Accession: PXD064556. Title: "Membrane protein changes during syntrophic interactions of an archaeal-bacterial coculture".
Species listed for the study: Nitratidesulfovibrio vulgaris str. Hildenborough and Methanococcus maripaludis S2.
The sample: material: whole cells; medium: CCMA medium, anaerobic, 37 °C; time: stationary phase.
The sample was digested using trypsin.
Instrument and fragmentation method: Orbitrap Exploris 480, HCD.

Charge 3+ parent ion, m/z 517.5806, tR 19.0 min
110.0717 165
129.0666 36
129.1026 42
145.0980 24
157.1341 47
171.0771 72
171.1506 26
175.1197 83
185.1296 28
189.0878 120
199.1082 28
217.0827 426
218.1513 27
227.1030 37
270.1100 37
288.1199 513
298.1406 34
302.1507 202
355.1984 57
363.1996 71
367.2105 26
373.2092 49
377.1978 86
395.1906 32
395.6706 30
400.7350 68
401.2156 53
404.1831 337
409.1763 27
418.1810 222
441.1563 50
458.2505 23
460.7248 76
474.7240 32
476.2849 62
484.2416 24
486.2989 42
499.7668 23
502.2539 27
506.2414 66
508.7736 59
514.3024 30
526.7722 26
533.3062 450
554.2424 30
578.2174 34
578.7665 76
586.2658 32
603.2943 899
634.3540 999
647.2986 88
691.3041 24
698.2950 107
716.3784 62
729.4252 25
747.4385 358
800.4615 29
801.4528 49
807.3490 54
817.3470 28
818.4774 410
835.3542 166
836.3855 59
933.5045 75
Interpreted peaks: y1 = 175.1197; y3 = 377.1978; y4 = 506.2414; y5 = 603.2943; y5^2 = 302.1507; y6 = 716.3784; y10^2 = 578.7665; y11^2 = 647.2986; b7 = 698.2950; b8 = 835.3542; b8^2 = 418.1810; b9^2 = 474.7240; y5-17 = 586.2658; b8-18 = 817.3470; b8-18^2 = 409.1763; int(PEA) = 298.1406; int(HGMD) = 441.1563; immonium H = 110.0717
Potential peptides:
  GSIHGMDHLPEAMR (0.99)
PTMs: none
Monoisotopic mass: 1549.7130 Da
Share of listed intensity explained: 32%
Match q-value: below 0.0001
Species: Nitratidesulfovibrio vulgaris
Neutral mass: 1549.720 Da
Likely also present: TDALTGLSTR, 2+, precursor 517.78. Ions: b2 = 217.0827; b3 = 288.1199; y3 = 363.1996; y4 = 476.2849; b5 = 502.2539; y5 = 533.3062; y6 = 634.3540; y7 = 747.4385; y8 = 818.4774; y9 = 933.5045